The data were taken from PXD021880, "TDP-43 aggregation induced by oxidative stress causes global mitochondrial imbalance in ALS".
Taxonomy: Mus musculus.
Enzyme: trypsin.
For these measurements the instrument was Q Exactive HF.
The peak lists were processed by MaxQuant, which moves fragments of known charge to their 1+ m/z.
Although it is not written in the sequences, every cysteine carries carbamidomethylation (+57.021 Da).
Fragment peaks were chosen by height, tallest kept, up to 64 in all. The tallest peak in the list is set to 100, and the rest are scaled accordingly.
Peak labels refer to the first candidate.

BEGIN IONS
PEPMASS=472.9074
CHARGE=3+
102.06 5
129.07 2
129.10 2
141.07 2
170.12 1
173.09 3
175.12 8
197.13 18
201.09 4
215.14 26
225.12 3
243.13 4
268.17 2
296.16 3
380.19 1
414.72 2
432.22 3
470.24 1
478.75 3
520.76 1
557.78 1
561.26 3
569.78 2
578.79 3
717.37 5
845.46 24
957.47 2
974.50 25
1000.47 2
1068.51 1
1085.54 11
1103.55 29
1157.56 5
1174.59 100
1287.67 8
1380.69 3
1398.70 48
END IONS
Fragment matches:
175.12	y1 +R
432.22	y4 +GAE
561.26	y5 +E
717.37	y6 +R
845.46	y7 +K
974.50	y8 +E
1103.55	y9 +E
1174.59	y10 +A
1287.67	y11 +L
243.13	b2 +EL
414.72	y7-NH3 2+
957.47	y8-NH3
478.75	y8-H2O 2+
1085.54	y9-H2O
1157.56	y10-NH3
578.79	y10-H2O 2+
225.12	b2-H2O
296.16	b3-H2O
102.06	a1
215.14	a2
129.07	internal-GA
173.09	internal-AE-CO
201.09	internal-AE
Rank 1: ELAEEKREGAER - near certain
Calculated mass: 1415.7005 Da
Matched intensity: 76%
Precursor neutral mass: 1415.700 Da
Stretches of unproven order: G9-E11